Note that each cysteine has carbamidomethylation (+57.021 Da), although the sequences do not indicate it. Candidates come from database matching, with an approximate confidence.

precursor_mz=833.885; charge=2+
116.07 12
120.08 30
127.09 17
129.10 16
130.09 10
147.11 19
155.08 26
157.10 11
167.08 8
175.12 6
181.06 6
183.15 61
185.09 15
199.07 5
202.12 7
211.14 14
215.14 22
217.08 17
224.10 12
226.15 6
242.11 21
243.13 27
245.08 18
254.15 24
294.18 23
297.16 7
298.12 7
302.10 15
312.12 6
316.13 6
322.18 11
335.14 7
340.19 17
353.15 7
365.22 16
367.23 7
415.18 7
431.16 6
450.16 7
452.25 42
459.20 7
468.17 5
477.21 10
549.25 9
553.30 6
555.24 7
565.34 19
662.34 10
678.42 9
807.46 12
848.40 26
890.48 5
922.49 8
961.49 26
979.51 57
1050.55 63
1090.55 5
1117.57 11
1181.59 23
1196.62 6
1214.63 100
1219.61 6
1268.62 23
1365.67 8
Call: DEGPSMAGDELLSAFK
Reliability: 0.99
Runners-up: none in contention
Modified residues: none; Molecular formula: C71H111N17O27S; Monoisotopic mass: 1665.7556 Da; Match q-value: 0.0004; Order taken from the database: D1-E2
Peak identities:
- y1, 147.11
- y2, 294.18
- y3, 365.22
- y4, 452.25
- y5, 565.34
- y6, 678.42
- y7, 807.46
- y8, 922.49
- y9, 979.51
- y10, 1050.55
- y11, 1181.59
- y12, 1268.62
- y13, 1365.67
- b2, 245.08
- b3, 302.10
- y1-H2O, 129.10
- y1-NH3, 130.09
- a2, 217.08
- GP-CO internal, 127.09
- GP internal, 155.08
- PS-CO internal, 157.10
- PS-H2O internal, 167.08
- PS internal, 185.09
- EL-CO internal, 215.14
- GPS-H2O internal, 224.10
- GPS internal, 242.11
- EL internal, 243.13
- PSM-H2O internal, 298.12
- PSM internal, 316.13
- GDEL internal, 415.18
- imm. F, 120.08

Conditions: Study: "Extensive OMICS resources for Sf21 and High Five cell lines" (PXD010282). Species in the dataset: Spodoptera frugiperda and Trichoplusia ni. Sample conditions: strain: Sf21; material: cells; extract: tryptic peptides, high pH reversed-phase prefractionated; method: MaxQuant Andromeda peak list, HCD FTMS. Proteins were proteolysed with trypsin. Fragment m/z values are singly charged equivalents where a charge could be assigned, and as recorded otherwise.